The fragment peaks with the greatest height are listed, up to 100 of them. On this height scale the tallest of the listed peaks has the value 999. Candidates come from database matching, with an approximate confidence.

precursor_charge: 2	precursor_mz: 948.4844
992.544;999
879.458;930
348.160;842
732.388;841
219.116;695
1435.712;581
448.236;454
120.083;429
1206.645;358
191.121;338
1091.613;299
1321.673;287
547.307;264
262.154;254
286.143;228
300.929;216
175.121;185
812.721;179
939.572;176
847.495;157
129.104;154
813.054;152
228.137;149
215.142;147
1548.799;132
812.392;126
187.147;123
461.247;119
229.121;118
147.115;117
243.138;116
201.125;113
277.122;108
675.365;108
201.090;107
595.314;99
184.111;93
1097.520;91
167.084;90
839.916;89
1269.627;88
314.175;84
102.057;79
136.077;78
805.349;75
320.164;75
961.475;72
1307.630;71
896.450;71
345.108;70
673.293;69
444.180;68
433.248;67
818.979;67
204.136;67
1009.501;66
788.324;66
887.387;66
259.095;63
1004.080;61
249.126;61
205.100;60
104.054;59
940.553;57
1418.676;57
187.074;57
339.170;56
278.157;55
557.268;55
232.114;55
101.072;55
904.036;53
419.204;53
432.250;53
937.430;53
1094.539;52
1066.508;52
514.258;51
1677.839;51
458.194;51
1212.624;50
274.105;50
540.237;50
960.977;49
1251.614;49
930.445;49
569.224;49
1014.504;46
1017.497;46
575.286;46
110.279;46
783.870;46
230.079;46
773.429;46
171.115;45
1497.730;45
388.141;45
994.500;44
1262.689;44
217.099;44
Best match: FAELNDDVLFGQVWSR
Assignment confidence: almost certain
Modified residues: none; Monoisotopic mass: 1894.9214 Da; Mass error: +17.3 ppm; Matched intensity: 68%; Bond coverage: 14 of 15; Order taken from the database: F1-A2
Peak assignments: imm(Q) = 101.072, imm(E) = 102.057, imm(F) = 120.083, y1 = 175.121, a2 = 191.121, int AE = 201.090, int FG = 205.100, int EL-CO = 215.142, b2 = 219.116, int LN = 228.137, int ND = 230.079, int EL = 243.138, y2 = 262.154, int AEL = 314.175, a3 = 320.164, int NDD = 345.108, b3 = 348.160, a4 = 433.248, int NDDV = 444.180, y3 = 448.236, int LNDD = 458.194, b4 = 461.247, y4 = 547.307, b5 = 575.286, y10-NH3++ = 595.314, b6-NH3 = 673.293, y5 = 675.365, y6 = 732.388, b7-NH3 = 788.324, b7 = 805.349, y7 = 879.458, b8-NH3 = 887.387, y8 = 992.544, b9 = 1017.497, y9 = 1091.613, y10 = 1206.645, y11 = 1321.673, y12-NH3 = 1418.676, y12 = 1435.712, y13 = 1548.799, y14 = 1677.839

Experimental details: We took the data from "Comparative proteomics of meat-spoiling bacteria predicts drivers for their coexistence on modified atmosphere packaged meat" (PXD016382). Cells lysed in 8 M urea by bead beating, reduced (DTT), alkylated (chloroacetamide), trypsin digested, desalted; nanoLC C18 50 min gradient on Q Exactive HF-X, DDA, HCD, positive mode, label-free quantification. Recorded for this sample: material: bacterial cells; medium: meat simulation medium; time: exponential growth phase. Proteins were subjected to digestion with trypsin. Measured on Q Exactive HF-X (HCD).